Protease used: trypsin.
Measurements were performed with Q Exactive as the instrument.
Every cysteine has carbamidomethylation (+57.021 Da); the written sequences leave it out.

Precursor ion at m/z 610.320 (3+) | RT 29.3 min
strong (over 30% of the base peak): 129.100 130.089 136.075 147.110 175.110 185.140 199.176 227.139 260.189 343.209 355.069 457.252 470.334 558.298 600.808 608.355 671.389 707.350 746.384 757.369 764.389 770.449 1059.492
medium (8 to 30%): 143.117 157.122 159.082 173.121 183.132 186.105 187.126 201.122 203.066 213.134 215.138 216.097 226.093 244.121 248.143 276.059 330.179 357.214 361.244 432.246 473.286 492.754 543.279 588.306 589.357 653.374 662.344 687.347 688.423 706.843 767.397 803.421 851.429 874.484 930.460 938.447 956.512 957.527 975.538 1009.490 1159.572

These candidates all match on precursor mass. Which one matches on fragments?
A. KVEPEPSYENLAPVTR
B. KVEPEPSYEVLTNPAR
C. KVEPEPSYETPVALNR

B
Matched b and y fragment ions: 5 for A, 9 for B and 6 for C.

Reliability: firm
Marked peaks: [(136.075, "imm. Y"), (343.209, "y3"), (357.214, "b3"), (457.252, "y4"), (558.298, "y5"), (653.374, "y6-H2O"), (662.344, "b6-H2O"), (671.389, "y6"), (767.397, "b7"), (770.449, "y7"), (930.460, "b8"), (1059.492, "b9")]